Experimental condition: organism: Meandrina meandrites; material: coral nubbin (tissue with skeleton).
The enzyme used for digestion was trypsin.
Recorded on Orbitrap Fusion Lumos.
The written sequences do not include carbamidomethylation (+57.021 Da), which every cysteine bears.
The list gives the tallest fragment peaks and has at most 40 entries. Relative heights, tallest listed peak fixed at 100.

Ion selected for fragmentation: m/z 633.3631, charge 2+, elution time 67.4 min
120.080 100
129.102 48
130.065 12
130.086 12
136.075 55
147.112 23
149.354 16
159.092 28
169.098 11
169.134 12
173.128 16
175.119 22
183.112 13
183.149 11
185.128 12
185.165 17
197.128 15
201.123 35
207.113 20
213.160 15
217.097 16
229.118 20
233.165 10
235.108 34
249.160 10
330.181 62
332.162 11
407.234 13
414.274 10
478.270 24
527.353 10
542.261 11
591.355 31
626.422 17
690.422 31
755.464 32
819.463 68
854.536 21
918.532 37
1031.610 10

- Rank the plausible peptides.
  FSLVEVIAM[Oxidation]IK
Posterior probability: 99%
Next best: none found

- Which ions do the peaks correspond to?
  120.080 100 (imm. F)
129.102 48 (y1-H2O)
130.065 12 (?)
130.086 12 (y1-NH3)
136.075 55 (?)
147.112 23 (y1)
149.354 16 (?)
159.092 28 (?)
169.098 11 (?)
169.134 12 (?)
173.128 16 (internal SL-CO)
175.119 22 (?)
183.112 13 (internal SL-H2O)
183.149 11 (?)
185.128 12 (internal IA)
185.165 17 (internal LV-CO)
197.128 15 (?)
201.123 35 (internal SL)
207.113 20 (a2)
213.160 15 (internal LV)
217.097 16 (b2-H2O)
229.118 20 (internal VE)
233.165 10 (?)
235.108 34 (b2)
249.160 10 (?)
330.181 62 (b3-H2O)
332.162 11 (internal IAM[Oxidation])
407.234 13 (y3)
414.274 10 (y4-CH4SO)
478.270 24 (y4)
527.353 10 (y5-CH4SO)
542.261 11 (?)
591.355 31 (y5)
626.422 17 (y6-CH4SO)
690.422 31 (y6)
755.464 32 (y7-CH4SO)
819.463 68 (y7)
854.536 21 (y8-CH4SO)
918.532 37 (y8)
1031.610 10 (y9)